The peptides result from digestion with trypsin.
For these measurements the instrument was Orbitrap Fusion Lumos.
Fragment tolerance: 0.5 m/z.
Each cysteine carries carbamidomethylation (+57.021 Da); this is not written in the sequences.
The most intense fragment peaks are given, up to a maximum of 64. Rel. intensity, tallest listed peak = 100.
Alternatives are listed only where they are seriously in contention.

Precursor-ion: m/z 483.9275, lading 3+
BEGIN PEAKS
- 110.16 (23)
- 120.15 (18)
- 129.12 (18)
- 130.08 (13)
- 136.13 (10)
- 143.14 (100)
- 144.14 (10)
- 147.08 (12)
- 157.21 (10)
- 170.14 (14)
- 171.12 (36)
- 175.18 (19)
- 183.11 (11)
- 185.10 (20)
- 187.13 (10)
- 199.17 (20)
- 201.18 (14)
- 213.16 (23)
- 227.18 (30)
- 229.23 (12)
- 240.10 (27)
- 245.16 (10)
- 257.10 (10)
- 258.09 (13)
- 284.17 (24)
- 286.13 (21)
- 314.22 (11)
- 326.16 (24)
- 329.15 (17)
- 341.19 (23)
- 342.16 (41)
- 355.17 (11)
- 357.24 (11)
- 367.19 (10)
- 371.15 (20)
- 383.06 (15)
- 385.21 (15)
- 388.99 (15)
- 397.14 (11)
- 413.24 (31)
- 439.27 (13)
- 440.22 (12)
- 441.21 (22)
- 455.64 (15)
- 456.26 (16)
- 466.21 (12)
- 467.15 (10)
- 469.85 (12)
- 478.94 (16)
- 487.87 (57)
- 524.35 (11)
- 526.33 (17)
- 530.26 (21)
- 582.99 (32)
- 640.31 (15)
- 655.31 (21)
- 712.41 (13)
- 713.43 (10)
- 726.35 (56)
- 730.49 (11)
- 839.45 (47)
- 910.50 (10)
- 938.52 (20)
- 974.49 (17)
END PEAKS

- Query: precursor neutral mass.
  (m/z − 1.00728) × 3 = 1448.761 Da.

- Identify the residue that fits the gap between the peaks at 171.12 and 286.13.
  Gap: 115.01 | Match: aspartate (D) | Residue mass: 115.03

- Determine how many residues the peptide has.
  13 residues long.

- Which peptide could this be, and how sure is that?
  GLDPEVIAEITHR 99%

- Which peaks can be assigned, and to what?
  143.14	a2
726.35	y6
839.45	y7
171.12	b2
582.99	y10²⁺
413.24	y3
110.16	Imm-H
286.13	b3
655.31	y5
938.52	y8
175.18	y1
526.33	y4
640.31	y11²⁺
258.09	a3
469.85	y8²⁺